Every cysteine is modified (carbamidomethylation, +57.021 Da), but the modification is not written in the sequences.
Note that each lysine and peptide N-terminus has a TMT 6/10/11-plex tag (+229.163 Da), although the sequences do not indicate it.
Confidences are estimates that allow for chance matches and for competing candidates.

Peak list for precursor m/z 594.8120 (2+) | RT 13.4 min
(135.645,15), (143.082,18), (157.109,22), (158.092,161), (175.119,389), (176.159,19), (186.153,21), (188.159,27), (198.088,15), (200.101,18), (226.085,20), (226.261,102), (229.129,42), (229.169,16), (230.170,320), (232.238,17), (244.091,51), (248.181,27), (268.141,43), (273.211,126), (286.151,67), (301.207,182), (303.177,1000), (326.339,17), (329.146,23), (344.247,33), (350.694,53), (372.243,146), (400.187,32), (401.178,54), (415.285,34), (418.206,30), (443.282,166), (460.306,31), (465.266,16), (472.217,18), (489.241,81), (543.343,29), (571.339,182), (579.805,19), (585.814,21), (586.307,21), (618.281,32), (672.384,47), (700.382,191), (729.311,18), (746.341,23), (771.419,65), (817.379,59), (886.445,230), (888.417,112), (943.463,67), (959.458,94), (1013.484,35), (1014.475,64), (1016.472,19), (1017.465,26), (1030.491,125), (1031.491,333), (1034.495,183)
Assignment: AAAQEADGAR (0.99)
Calculated monoisotopic mass: 1187.6098 Da
Error: -0.3 ppm
Matched intensity: 74%
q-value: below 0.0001
Measured neutral mass: 1187.609 Da
Order not shown by the fragments: none
Fragment assignments: 143.082 [int. AA] | 157.109 [y1-H2O] | 158.092 [y1-NH3] | 175.119 [y1] | 200.101 [int. AQ] | 229.129 [y2-NH3] | 230.170 [whole tag] | 244.091 [int. ADG] | 273.211 [a1] | 286.151 [y3-NH3] | 301.207 [b1] | 303.177 [y3] | 329.146 [int. AQE] | 344.247 [a2] | 372.243 [b2] | 401.178 [y4-NH3] | 415.285 [a3] | 418.206 [y4] | 443.282 [b3] | 472.217 [y5-NH3] | 489.241 [y5] | 543.343 [a4] | 571.339 [b4] | 618.281 [y6] | 672.384 [a5] | 700.382 [b5] | 729.311 [y7-NH3] | 746.341 [y7] | 771.419 [b6] | 817.379 [y8] | 886.445 [b7] | 888.417 [y9] | 943.463 [b8]

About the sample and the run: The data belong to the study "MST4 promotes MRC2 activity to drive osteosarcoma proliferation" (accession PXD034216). The sample material stems from Homo sapiens. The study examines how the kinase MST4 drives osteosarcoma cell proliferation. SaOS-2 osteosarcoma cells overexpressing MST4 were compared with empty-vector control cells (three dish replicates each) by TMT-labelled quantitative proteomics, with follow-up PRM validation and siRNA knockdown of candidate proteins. Conditions of this sample: strain: SaOS-2; material: osteosarcoma cells; tmt mix: MST4 overexpression and empty vector control, three replicates each. The proteins underwent trypsin digestion. Instrument: Orbitrap Fusion, HCD.